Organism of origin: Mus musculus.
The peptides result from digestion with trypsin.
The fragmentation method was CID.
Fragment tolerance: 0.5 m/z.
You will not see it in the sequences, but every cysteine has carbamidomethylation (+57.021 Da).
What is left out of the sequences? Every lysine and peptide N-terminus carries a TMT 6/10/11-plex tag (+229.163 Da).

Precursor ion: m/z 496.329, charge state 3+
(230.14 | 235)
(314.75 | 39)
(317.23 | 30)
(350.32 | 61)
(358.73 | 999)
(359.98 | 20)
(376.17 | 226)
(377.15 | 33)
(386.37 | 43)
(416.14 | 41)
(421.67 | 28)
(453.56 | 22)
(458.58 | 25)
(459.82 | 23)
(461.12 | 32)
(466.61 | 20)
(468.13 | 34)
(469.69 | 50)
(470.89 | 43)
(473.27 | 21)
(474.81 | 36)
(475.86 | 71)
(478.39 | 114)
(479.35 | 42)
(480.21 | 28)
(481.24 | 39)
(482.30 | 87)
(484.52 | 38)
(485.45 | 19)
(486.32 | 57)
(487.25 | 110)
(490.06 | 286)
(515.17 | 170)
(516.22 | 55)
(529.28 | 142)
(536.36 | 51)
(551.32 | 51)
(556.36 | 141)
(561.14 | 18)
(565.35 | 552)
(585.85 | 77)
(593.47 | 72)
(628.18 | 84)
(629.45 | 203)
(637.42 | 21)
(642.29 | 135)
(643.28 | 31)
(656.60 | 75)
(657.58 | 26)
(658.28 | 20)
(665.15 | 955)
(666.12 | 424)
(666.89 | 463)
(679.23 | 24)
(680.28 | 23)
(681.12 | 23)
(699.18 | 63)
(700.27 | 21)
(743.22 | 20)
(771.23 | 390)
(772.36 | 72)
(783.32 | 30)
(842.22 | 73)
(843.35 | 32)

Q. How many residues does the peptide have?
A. The peptide has 9 residues.

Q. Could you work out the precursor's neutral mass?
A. In daltons, 1485.965, from (m/z − 1.00728) × 3.

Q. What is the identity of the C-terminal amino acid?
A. Lysine, K.

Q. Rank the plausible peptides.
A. SVLLEAIRK
How sure: 99%

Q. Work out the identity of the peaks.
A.
358.73 y4^2
771.23 b5
376.17 y1
515.17 y2-NH3
529.28 b3
556.36 b8^2
642.29 b4
478.39 b7^2
628.18 y3-NH3
585.85 y8^2
772.36 b5 13C
516.22 y2-NH3 13C
536.36 y7^2
416.14 b2
377.15 y1 13C
643.28 b4 13C